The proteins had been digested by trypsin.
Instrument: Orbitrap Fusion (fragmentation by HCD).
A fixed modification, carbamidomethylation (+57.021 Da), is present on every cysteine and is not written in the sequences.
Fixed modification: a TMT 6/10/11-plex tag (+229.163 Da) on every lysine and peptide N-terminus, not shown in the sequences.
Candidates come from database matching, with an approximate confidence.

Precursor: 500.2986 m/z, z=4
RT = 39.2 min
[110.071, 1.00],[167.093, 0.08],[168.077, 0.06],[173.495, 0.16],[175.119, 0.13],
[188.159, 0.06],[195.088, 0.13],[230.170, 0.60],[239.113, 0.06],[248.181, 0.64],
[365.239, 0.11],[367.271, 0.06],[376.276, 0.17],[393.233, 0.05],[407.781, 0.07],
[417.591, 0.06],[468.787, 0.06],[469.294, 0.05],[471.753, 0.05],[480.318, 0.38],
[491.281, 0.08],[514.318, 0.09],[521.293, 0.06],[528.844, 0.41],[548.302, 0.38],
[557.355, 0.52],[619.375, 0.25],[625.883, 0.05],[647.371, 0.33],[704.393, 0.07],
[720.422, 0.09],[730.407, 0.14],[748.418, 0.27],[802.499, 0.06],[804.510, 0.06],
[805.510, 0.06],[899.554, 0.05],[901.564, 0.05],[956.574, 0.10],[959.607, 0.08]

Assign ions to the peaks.
y1+ +K 376.276
y2++ +K 367.271
y4++ +PE 480.318
y5++ +P 528.844
y6++ +G 557.355
y7++ +H 625.883
y7+++ 417.591
b3+ +GFG 491.281
b4+ +G 548.302
b5+ +V 647.371
b6+ +T 748.418
b8++ +HG 471.753
b6-H2O+ 730.407
a5+ 619.375
a6+ 720.422
int HG-CO 167.093
int HG 195.088
int TH 239.113
imm(H) 110.071
intact tag 230.170

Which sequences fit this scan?
1. GFGGVTHGPPEKK (very high, 99%)

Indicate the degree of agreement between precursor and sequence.
Error in ppm: -0.7 (calculated m/z 500.2989).

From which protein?
Very long-chain specific acyl-CoA dehydrogenase, mitochondrial (ACADVL, A0A0B8RTA8), residues 284 to 296.

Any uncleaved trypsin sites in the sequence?
Count: 1. Location: after K12.